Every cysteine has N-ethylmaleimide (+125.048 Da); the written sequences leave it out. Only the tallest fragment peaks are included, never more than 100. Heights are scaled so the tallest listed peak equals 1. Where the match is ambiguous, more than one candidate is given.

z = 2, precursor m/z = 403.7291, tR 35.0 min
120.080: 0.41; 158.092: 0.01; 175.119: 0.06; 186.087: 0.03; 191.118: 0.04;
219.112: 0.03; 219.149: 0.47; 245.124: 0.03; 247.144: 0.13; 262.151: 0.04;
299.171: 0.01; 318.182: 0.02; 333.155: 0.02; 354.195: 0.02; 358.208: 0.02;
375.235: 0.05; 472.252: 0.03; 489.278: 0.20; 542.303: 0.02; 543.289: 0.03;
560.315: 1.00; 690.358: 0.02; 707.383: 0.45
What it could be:
* VFANLSR - almost certain
Modified residues: none
Chemical formula: C36H59N11O10
Calculated mass: 805.4446 Da
Intensity explained: 100%
Bonds covered: 6 of 6
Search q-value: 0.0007
Neutral mass: 805.444 Da
Stretches of unproven order: none
Explained peaks:
* 175.12 = y1
* 262.15 = y2
* 375.24 = y3
* 489.28 = y4
* 560.32 = y5
* 707.38 = y6
* 354.20 = y6^2
* 247.14 = b2
* 318.18 = b3
* 158.09 = y1-17
* 245.12 = y2-17
* 358.21 = y3-17
* 472.25 = y4-17
* 542.30 = y5-18
* 543.29 = y5-17
* 690.36 = y6-17
* 219.15 = a2
* 186.09 = internal AN
* 191.12 = internal FA-28
* 219.11 = internal FA
* 299.17 = internal ANL
* 333.16 = internal FAN
* 120.08 = imm F

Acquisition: Species listed for the study: Yarrowia lipolytica and Rhodotorula toruloides. Enzyme used for proteolysis: trypsin. Frag. method: HCD.